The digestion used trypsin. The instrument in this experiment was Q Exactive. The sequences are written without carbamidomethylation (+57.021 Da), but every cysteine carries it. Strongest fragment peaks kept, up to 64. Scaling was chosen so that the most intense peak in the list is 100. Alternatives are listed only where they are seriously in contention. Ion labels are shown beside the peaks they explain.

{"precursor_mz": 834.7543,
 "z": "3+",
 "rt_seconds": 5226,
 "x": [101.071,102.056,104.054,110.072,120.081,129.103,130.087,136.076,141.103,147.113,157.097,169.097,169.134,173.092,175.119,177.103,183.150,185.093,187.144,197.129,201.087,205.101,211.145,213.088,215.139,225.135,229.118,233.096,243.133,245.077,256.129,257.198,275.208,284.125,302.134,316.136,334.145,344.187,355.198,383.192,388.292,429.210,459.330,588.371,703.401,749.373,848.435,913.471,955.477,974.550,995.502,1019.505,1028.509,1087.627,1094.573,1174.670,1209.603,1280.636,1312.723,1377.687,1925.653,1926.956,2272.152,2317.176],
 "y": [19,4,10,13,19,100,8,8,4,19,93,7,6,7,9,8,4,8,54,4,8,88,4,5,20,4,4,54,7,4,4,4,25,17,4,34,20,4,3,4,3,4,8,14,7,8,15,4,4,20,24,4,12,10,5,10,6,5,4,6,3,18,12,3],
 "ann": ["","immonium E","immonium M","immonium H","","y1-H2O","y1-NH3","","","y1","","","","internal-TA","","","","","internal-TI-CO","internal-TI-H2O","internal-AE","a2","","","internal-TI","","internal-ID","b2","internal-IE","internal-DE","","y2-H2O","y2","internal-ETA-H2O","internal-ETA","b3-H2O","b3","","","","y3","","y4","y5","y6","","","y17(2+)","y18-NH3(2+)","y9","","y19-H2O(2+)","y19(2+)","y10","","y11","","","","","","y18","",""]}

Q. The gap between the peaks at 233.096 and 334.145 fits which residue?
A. Observed difference: 101.049. Matching residue: threonine (T). Residue mass: 101.048.

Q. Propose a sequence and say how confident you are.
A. TMTIETAEEANHSIGTIDEALKK
Certainty: 99%
Close rivals: none close